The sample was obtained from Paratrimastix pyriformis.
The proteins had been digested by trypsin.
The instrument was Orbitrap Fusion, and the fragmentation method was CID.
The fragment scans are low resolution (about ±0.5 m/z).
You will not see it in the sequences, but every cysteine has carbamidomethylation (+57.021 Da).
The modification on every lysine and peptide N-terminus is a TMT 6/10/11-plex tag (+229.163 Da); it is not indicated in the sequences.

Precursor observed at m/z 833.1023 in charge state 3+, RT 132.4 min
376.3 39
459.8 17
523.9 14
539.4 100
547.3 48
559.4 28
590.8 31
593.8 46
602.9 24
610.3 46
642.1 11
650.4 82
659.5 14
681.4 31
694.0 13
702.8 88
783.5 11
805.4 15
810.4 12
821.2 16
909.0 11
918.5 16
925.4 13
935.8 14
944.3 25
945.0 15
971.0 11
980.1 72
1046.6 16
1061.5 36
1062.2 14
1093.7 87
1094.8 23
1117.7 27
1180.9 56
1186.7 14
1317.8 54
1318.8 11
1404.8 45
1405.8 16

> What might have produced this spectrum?
LTMDDLQASLSPADEAAYK, probability 99%

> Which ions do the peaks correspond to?
376.3 (y1) | 459.8 (b6(2+)) | 523.9 (b7(2+)) | 539.4 (y2) | 547.3 (a3 or y8(2+)) | 559.4 (b8(2+)) | 590.8 (y9(2+)) | 593.8 (b9-18(2+)) | 602.9 (b9(2+)) | 610.3 (y3) | 650.4 (b10-18(2+)) | 659.5 (b10(2+)) | 681.4 (y4) | 694.0 (b11-18(2+)) | 702.8 (b11(2+)) | 805.4 (b5) | 810.4 (y5) | 909.0 (b15(2+)) | 918.5 (b6) | 925.4 (y6) | 935.8 (b16-18(2+)) | 944.3 (b16(2+)) | 971.0 (b17-18(2+)) | 980.1 (b17(2+)) | 1046.6 (b7) | 1061.5 (b18(2+)) | 1093.7 (y8) | 1094.8 (y8 13C) | 1117.7 (b8) | 1186.7 (b9-18) | 1317.8 (b10) | 1318.8 (b10 13C) | 1404.8 (b11) | 1405.8 (b11 13C)

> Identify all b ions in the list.
b5, b6, b7, b8, b9, b10, b11, b15, b16, b17 and b18.